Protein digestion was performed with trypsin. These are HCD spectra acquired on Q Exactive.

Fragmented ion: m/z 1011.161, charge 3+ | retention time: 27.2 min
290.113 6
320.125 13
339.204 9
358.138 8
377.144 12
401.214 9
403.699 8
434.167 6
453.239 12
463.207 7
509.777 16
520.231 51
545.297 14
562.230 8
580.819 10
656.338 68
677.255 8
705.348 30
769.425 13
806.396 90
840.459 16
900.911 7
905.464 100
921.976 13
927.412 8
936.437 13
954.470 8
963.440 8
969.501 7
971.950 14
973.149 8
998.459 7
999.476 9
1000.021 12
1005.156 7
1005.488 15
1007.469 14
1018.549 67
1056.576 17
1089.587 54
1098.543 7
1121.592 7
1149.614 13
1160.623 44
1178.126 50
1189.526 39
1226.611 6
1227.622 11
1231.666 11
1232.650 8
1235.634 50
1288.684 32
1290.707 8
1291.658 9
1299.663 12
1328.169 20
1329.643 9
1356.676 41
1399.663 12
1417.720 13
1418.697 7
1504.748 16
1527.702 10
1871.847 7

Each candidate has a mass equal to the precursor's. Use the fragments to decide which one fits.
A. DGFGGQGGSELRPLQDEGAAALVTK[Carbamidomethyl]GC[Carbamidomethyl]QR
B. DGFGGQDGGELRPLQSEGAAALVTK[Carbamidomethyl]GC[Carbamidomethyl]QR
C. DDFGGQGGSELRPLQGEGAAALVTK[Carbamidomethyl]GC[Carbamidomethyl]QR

B.

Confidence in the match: strong
Ion assignments: 320.125: b3, 339.204: internal-PLQ, 358.138: internal-GGQD, 377.144: b4, 403.699: y6 2+, 434.167: b5, 453.239: y7 2+, 463.207: y3, 509.777: y8 2+, 520.231: y4, 545.297: y9 2+, 562.230: b6, 580.819: y10 2+, 677.255: b7, 705.348: y5, 806.396: y6, 900.911: b18 2+, 905.464: y7, 921.976: y17 2+, 927.412: b19-H2O 2+, 936.437: b19 2+, 963.440: b20-NH3 2+, 971.950: b20 2+, 998.459: b21-H2O 2+, 1000.021: y18 2+, 1005.156: precursor-H2O 3+, 1005.488: precursor-NH3 3+, 1007.469: b21 2+, 1018.549: y8, 1056.576: y19 2+, 1089.587: y9, 1149.614: y21 2+, 1160.623: y10, 1178.126: y22 2+, 1189.526: b12, 1226.611: y23-H2O 2+, 1231.666: y11, 1235.634: y23 2+, 1288.684: y12, 1299.663: y24 2+, 1328.169: y25 2+, 1356.676: y26 2+, 1399.663: b14, 1417.720: y13, 1504.748: y14, 1527.702: b15, 1871.847: b19